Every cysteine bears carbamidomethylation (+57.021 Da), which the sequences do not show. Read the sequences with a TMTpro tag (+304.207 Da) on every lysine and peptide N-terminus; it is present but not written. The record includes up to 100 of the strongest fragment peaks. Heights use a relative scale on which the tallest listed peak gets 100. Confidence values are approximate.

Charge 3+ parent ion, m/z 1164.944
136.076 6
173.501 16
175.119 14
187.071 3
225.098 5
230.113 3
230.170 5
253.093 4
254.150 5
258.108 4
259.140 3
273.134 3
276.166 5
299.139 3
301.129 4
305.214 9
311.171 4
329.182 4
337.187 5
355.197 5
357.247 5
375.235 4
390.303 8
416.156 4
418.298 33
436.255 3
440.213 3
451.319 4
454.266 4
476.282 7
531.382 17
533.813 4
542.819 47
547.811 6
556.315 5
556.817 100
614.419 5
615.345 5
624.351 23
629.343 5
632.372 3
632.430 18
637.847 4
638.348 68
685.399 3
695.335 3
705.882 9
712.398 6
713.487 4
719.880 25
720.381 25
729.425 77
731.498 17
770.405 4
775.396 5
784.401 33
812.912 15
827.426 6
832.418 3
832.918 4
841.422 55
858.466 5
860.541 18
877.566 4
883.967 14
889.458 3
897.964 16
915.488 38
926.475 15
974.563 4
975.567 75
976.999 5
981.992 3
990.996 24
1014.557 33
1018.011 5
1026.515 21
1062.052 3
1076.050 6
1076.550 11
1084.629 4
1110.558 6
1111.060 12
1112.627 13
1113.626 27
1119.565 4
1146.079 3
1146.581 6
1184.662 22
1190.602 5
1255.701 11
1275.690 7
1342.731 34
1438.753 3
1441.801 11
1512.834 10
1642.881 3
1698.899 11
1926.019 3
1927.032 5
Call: ILTVEDHYYEGGIGEAVSAAVVGEPGVTVTR, very strong
Modifications: only the fixed ones | Monoisotopic mass: 3491.8109 Da | Explained intensity: 85% | Backbone bonds with an ion: 29 of 30 | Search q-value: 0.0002 | Observed mass: 3491.810 Da
Ion assignments: [(556.817, "b7++"), (729.425, "y7"), (975.567, "b6"), (638.348, "b8++"), (841.422, "b12++"), (915.488, "y9"), (1342.731, "y14"), (1014.557, "y10"), (784.401, "b10++"), (418.298, "b1"), (1113.626, "y11"), (720.381, "b9++ isotope"), (719.880, "b9++"), (990.996, "b15++"), (1184.662, "y12"), (1026.515, "b16++"), (632.430, "b3"), (860.541, "b5"), (531.382, "b2"), (731.498, "b4"), (897.964, "b13++"), (812.912, "b11++"), (926.475, "b14++"), (175.119, "y1"), (1112.627, "b7"), (1111.060, "b18-H2O++ isotope"), (1441.801, "y15"), (1255.701, "y13"), (1076.550, "b17++ isotope"), (1698.899, "y18"), (1512.834, "y16"), (305.214, "cleaved tag"), (390.303, "a1"), (1275.690, "b8"), (476.282, "y4"), (1110.558, "b18-H2O++"), (1146.581, "b19-H2O++ isotope"), (1076.050, "b17++"), (136.076, "immonium Y"), (547.811, "b7-H2O++"), (712.398, "y7-NH3"), (355.197, "internal PGVT"), (276.166, "y2"), (629.343, "b8-H2O++"), (615.345, "y6-NH3"), (1190.602, "b20++"), (254.150, "internal PGV"), (614.419, "b3-H2O"), (225.098, "internal DH-CO"), (775.396, "b10-H2O++"), (858.466, "y8"), (1927.032, "y21 isotope"), (329.182, "internal AVSA"), (1084.629, "a7"), (713.487, "b4-H2O"), (258.108, "internal GEA"), (832.918, "b12-H2O++ isotope"), (301.129, "internal HY"), (253.093, "internal DH"), (375.235, "y3"), (1119.565, "b18++"), (416.156, "internal DHY"), (454.266, "internal PGVTV"), (259.140, "y2-NH3"), (1146.079, "b19-H2O++"), (1926.019, "y21"), (230.113, "internal SAA"), (832.418, "b12-H2O++"), (981.992, "b15-H2O++"), (1438.753, "b9"), (632.372, "y6"), (273.134, "internal HY-CO"), (187.071, "internal EG")]

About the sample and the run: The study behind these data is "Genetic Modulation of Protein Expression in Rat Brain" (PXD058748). The sample derives from Rattus norvegicus. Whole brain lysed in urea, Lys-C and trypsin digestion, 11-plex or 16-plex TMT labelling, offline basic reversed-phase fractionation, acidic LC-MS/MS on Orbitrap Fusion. Conditions of this sample: material: whole brain. The protein sample was treated with trypsin for digestion. Which instrument and fragmentation? Orbitrap Fusion and HCD.